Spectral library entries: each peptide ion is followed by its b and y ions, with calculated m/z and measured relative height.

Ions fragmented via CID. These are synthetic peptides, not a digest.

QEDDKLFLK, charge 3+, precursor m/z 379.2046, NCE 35
147.11 = 0.020 [y1]
260.20 = 0.050 [y2]
324.73 = 0.050 [y5^2]
373.14 = 1.000 [b3]
382.24 = 0.110 [y6^2]
407.27 = 0.090 [y3]
439.75 = 0.060 [y7^2]
495.25 = 0.020 [b8^2]
504.27 = 0.020 [y8^2]
520.35 = 0.050 [y4]

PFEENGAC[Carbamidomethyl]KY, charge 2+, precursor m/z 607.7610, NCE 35
182.08 = 0.040 [y1]
245.13 = 0.430 [b2]
310.18 = 0.250 [y2]
356.66 = 0.030 [y6^2]
374.17 = 0.390 [b3]
470.21 = 0.270 [y3]
485.70 = 0.050 [y8^2]
503.21 = 0.390 [b4]
517.22 = 0.090 [b9^2]
541.24 = 0.110 [y4]
559.23 = 0.070 [y9^2]
598.27 = 0.180 [y5]
617.26 = 0.130 [b5]
674.28 = 0.050 [b6]
712.31 = 0.430 [y6]
745.32 = 0.130 [b7]
841.35 = 0.410 [y7]
905.35 = 0.360 [b8]
970.39 = 1.000 [y8]
1033.44 = 0.190 [b9]
1117.46 = 0.310 [y9]

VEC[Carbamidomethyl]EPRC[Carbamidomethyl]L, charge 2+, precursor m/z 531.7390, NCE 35
229.12 = 0.330 [b2]
273.15 = 0.020 [y4^2]
292.13 = 0.030 [y2]
389.15 = 0.240 [b3]
417.68 = 1.000 [y6^2]
448.23 = 0.070 [y3]
466.19 = 0.200 [b7^2]
482.20 = 0.140 [y7^2]
518.19 = 0.290 [b4]
545.29 = 0.920 [y4]
615.24 = 0.010 [b5]
674.33 = 0.370 [y5]
771.35 = 0.040 [b6]
834.36 = 0.990 [y6]
931.38 = 0.020 [b7]
963.40 = 0.030 [y7]